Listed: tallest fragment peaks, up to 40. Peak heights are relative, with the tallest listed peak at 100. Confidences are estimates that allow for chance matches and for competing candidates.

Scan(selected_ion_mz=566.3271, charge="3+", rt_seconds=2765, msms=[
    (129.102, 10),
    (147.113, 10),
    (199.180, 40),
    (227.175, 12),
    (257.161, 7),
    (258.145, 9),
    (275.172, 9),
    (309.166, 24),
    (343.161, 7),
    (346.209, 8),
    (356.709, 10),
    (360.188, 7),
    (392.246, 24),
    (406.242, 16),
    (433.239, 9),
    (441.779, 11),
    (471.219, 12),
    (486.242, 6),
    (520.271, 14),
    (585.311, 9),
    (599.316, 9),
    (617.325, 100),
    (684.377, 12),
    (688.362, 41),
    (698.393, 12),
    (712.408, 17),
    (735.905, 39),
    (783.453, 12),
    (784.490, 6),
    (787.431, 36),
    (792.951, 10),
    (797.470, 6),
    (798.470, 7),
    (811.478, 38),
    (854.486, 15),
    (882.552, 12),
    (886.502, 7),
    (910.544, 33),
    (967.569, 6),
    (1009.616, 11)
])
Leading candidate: LLSNRQVVVAPSSAQK (0.99)
Calculated monoisotopic mass: 1695.9632 Da; Error: -2.2 ppm; Neutral mass: 1695.959 Da; Residues the ladder does not order: S3-Q6
Annotation:
129.102,y1-H2O
147.113,y1
199.180,a2
227.175,b2
257.161,y2-H2O
258.145,y2-NH3
275.172,y2
309.166,y6++
343.161,internal APSS
346.209,y3
356.709,b6++
406.242,b7++
433.239,y4
471.219,internal PSSAQ
486.242,internal SNRQ
520.271,y5
599.316,y6-H2O
617.325,y6
688.362,y7
712.408,b6
735.905,y14++
787.431,y8
811.478,b7
882.552,a8
886.502,y9
910.544,b8
1009.616,b9

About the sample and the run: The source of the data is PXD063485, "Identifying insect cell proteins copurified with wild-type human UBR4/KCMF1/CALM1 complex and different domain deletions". Sampled organism(s): Trichoplusia ni. Digestion was done with trypsin. Fragmentation: HCD; instrument: Orbitrap Exploris 480.